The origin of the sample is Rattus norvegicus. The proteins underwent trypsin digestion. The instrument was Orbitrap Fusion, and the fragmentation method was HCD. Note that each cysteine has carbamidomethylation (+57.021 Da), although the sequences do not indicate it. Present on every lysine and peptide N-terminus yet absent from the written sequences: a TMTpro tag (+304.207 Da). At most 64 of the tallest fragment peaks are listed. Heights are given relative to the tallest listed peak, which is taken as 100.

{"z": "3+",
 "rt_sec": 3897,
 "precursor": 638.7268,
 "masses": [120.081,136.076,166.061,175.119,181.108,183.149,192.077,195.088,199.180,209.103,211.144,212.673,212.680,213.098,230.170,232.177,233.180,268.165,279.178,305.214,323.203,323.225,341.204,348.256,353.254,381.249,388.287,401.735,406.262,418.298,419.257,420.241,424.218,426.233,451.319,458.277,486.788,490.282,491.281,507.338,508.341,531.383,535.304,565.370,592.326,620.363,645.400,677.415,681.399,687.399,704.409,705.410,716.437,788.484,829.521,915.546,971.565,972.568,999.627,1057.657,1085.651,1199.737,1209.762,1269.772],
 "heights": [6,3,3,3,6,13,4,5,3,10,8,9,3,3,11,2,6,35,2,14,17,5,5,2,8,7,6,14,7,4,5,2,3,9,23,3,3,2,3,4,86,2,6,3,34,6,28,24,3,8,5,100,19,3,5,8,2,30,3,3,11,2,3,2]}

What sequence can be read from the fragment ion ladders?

Converting the precursor at m/z 638.7268 (3+) to neutral mass gives 1913.159 Da.

y series from the C-terminal end, starting value H2O + H+ (19.018):
y1 451.319: +432.301 = K(+304.21)
y2 508.341: +57.022 = G
y3 645.400: +137.059 = H
y4 716.437: +71.037 = A
y5 829.521: +113.084 = L/I
y7 999.627: +170.106 = perhaps A + V, or G + L/I (order unknown)
y9 1209.762: +210.135 = perhaps L/I + P (order unknown)
Remainder from the last y ion to MH+: 704.40 = a gap that this step does not resolve

b ions read from the N-terminal end; the starting point is a proton (1.007):
b1 406.262: +405.255 = T with the terminal +304.21
b2 535.304: +129.042 = E
b3 592.326: +57.022 = G
b4 705.410: +113.084 = L/I
b6 915.546: +210.136 = perhaps L/I + P (order unknown)
b7 972.568: +57.022 = G
b8 1085.651: +113.083 = L/I
b10 1269.772: +184.121 = perhaps A + L/I (order unknown)
Gap between the last b ion and the whole peptide (MH+, less water): 626.38 = a gap that this step does not resolve

That gives TEGL[210.136]GLLAHGK; these steps do not settle the rest. Read L as L or I.

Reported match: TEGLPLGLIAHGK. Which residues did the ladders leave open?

PL accounts for the 210.136 gap (calc. 210.137).
Calculated mass 1913.160 Da; observed 1913.159 Da.

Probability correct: 99%
Fragment ions:
ion	m/z
internal AH-28	181.108
internal LP-28	183.149
internal HG	195.088
internal AH	209.103
internal LP	211.144
internal GLP	268.165
cleaved tag	305.214
y3^2+	323.203
internal GLPL	381.249
b1	406.262
y1	451.319
y2	508.341
b2	535.304
internal PLGLIA	565.370
b3	592.326
y3	645.400
a4	677.415
b4-18	687.399
b4	705.410
y4	716.437
y5	829.521
b6	915.546
b7	972.568
y7	999.627
a8	1057.657
b8	1085.651
y9	1209.762
b10	1269.772